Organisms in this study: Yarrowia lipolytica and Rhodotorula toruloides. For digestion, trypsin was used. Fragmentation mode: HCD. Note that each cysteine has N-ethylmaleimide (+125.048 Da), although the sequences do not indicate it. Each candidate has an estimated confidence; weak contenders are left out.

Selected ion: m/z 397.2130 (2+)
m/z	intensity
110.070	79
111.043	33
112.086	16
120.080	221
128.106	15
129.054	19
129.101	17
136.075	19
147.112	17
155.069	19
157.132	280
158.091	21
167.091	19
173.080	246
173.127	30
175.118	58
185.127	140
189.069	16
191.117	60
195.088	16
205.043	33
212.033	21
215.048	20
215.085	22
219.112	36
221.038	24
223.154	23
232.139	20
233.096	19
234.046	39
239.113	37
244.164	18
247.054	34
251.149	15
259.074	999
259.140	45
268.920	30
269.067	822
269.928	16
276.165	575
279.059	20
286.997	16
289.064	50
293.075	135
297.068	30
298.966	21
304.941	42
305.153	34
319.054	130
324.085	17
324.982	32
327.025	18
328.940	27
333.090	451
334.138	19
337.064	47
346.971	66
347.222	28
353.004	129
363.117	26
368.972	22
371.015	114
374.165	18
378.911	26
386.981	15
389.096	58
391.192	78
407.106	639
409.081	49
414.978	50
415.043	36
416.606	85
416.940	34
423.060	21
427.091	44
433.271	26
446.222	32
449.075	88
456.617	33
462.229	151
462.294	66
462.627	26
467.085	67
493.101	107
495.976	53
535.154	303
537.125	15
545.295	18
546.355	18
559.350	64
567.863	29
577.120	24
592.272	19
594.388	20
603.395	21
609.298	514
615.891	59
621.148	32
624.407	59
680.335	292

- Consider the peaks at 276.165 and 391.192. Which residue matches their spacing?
  The observed gap, 115.027, agrees with the residue mass of aspartate (D), 115.027.

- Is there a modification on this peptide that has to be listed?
  No reportable modification.

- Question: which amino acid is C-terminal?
  R, that is, arginine.

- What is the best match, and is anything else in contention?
  LAFADTR - confident, 99%

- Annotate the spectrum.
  {"y2": 276.165, "y5": 609.298, "y6": 680.335, "a2": 157.132, "F immonium": 120.080, "y4": 462.229, "b2": 185.127, "y3": 391.192, "y1": 175.118, "y2-17": 259.140, "y5(2+)": 305.153, "y1-17": 158.091, "y5-17": 592.272, "int FAD": 334.138, "y3-17": 374.165, "R-17 immonium": 112.086}

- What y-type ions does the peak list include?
  y1, y2, y3, y4, y5 and y6.